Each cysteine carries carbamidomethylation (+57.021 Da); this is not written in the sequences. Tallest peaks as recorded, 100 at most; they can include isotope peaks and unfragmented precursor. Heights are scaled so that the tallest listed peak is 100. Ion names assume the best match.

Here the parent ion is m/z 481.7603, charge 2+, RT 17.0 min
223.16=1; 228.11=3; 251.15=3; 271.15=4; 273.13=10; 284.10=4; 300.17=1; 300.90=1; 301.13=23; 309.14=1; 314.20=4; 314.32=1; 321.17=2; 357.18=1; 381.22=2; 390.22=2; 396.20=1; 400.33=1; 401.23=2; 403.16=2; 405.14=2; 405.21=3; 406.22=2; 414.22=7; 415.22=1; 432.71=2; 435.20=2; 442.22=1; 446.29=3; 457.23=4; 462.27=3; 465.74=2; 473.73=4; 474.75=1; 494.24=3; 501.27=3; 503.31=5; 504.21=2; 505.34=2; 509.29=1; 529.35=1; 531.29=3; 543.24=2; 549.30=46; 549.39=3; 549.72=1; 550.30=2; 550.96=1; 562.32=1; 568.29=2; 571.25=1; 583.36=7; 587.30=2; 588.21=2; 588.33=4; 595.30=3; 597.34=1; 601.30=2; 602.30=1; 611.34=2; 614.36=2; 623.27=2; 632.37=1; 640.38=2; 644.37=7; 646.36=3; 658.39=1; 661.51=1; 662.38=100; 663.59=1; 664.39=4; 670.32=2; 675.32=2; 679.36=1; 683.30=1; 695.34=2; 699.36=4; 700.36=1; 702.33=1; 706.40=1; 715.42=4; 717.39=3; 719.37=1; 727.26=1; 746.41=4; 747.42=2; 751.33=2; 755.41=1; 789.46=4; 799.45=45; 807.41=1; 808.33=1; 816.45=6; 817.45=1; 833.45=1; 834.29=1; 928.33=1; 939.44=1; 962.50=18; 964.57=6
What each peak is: 462.27 -> y4, 549.30 -> y5 +S, 662.38 -> y6 +L, 799.45 -> y7 +H, 301.13 -> b2 +YH, 414.22 -> b3 +L, 675.32 -> b6 +SSS, 531.29 -> y5-H2O, 644.37 -> y6-H2O, 396.20 -> b3-H2O, 273.13 -> a2, 550.30 -> y5 isotope
Putative peptide: YHLSSSIR [confident, 99%]
Modifications: none | Elemental formula: C42H67N13O13 | Precursor error: +8.2 ppm | Matched intensity: 55% | Bond coverage: 5 of 7

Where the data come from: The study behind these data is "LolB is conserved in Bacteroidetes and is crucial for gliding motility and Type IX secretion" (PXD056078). Organism of origin: Flavobacterium johnsoniae. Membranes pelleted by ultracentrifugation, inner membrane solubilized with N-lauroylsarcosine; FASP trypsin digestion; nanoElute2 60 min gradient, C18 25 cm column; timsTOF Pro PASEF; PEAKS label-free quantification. The digestion used trypsin. Mass spectrometer used: timsTOF Pro.